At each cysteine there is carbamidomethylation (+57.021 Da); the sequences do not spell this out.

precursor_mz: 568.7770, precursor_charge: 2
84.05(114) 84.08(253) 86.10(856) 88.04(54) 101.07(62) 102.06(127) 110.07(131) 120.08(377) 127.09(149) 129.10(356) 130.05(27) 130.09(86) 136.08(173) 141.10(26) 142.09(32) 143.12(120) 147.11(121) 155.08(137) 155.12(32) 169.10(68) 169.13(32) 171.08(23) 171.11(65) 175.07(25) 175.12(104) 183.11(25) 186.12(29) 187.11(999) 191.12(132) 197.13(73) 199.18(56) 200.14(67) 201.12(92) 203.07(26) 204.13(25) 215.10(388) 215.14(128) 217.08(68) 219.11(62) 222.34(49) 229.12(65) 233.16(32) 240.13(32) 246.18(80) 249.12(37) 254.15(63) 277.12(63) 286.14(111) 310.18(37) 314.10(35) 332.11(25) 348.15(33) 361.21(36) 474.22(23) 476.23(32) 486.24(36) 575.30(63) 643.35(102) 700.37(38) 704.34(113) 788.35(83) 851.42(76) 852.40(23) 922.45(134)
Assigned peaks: 147.11 y1 | 246.18 y2 | 361.21 y3 | 476.23 y4 | 575.30 y5 | 704.34 y6 | 851.42 y7 | 922.45 y8 | 215.10 b2 | 286.14 b3 | 129.10 y1-H2O | 130.09 y1-NH3 | 88.04 a1 | 187.11 a2 | 348.15 int(AFE) | 84.05 imm(E-H2O) | 84.08 imm(K-NH3) | 102.06 imm(E) | 120.08 imm(F)
Match: DVAFEVDDVK [99%]
PTMs: none; Error: -0.2 ppm; Share of listed intensity explained: 50%; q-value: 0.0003; Measured neutral mass: 1135.539 Da

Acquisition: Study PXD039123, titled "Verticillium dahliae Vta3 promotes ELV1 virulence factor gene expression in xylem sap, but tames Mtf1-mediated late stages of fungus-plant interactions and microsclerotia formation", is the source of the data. The sample was prepared from Verticillium dahliae JR2. Conditions of this sample: strain: JR2; material: mycelium; medium: potato dextrose medium; time: 5 days growth; extract: GFP-Trap pull-down eluate. Proteins were cut into peptides with trypsin. Spectrometer: Q Exactive HF. Processing: isotope clusters collapsed and converted to charge 1; other peaks left as measured.